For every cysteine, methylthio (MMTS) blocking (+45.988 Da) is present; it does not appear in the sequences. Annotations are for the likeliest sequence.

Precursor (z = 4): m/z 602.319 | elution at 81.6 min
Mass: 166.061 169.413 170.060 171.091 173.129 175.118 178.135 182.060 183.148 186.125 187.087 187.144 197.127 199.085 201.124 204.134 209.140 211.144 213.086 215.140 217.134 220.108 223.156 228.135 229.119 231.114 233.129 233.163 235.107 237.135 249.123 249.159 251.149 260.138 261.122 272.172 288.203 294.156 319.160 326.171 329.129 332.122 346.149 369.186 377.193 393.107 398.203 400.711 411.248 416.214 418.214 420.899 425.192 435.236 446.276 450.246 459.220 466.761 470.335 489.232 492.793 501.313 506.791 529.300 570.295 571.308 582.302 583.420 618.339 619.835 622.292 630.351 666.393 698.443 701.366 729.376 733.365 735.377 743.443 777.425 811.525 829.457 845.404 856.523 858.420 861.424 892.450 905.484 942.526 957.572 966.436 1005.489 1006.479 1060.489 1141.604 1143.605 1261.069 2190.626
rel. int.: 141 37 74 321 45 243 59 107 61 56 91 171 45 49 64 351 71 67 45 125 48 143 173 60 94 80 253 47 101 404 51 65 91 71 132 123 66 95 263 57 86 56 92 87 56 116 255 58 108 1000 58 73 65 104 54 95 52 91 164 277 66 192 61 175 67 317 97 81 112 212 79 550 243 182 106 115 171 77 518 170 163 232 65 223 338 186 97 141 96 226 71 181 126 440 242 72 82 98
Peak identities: 204.134 y2, 319.160 y3, 416.214 y4, 529.300 y5, 630.351 y6, 237.135 b2, 294.156 b3, 450.246 b9++, 506.791 b10++, 1141.604 b11, 571.308 b11++, 619.835 b12++, 701.366 b13++, 186.125 y2-H2O, 398.203 y4-H2O, 209.140 a2, 326.171 internal LPN[+0.9840], 489.232 internal PYLD
Match: VHGLLGAHNLEPYLDFTLPN[+0.9840]GK, 99%
Modified residues: deamidation on N20; Chemical formula: C111H168N28O32; Calculated monoisotopic mass: 2405.2379 Da; Share of listed intensity explained: 32%; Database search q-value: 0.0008; From protein: LOW QUALITY PROTEIN: apolipophorins-like (LOC103505251, A0A3Q0IJI9); Protein positions: 2682-2703; Taxon: Diaphorina citri; Observed mass: 2405.247 Da; Order not fixed by the main ion series: V1-H2, L4-N9, L14-F16, G21-K22

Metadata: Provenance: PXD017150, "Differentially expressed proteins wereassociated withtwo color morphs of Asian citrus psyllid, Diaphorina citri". Sample species: Diaphorina citri. Proteins were digested with trypsin. The peptides were measured on Q Exactive.